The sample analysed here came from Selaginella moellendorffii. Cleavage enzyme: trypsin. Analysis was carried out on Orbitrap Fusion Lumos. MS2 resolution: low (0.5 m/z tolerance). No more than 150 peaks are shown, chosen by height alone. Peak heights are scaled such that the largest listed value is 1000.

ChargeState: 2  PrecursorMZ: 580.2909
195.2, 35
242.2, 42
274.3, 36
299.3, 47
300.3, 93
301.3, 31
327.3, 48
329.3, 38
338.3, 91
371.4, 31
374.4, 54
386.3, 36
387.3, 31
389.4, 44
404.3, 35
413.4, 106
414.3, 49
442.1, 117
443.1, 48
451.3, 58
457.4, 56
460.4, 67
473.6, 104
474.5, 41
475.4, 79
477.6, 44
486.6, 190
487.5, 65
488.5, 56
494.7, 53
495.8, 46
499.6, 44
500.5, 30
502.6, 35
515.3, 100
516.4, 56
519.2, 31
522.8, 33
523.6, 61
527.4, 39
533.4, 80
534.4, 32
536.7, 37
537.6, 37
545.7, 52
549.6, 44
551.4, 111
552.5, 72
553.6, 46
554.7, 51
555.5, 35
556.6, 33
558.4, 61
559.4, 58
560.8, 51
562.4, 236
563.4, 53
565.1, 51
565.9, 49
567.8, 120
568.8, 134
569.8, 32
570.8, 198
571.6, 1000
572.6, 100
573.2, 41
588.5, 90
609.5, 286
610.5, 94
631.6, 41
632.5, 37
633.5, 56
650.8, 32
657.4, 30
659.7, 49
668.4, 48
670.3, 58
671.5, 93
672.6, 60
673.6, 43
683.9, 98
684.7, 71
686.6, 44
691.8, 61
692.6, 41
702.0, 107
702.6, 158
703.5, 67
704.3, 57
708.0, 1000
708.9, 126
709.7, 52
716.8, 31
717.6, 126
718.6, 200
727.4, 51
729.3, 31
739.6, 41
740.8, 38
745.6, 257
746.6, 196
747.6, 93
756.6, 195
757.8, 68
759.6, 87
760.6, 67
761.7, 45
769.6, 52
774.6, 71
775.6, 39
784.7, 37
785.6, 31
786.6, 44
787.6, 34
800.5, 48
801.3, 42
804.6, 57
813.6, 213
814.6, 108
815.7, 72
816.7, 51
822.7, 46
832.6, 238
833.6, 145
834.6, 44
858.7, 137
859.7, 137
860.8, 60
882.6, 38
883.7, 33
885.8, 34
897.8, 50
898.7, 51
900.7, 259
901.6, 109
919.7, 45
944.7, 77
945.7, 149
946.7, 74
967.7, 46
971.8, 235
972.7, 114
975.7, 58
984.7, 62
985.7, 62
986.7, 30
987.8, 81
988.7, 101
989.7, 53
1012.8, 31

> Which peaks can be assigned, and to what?
338.3 → y2
552.5 → y4
609.5 → y5
756.6 → y6
813.6 → y7
900.7 → y8
971.8 → y9
486.6 → y9 2+
404.3 → b5
551.4 → b6
882.6 → y8-H2O
329.3 → b4-H2O
386.3 → b5-H2O
533.4 → b6-H2O
804.6 → b9-H2O
571.6 → p-H2O 2+
534.4 → b6-H2O iso1
610.5 → y5 iso1
757.8 → y6 iso1
814.6 → y7 iso1
901.6 → y8 iso1
972.7 → y9 iso1

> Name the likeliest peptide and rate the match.
STASGFGTLYR
ID confidence: 0.99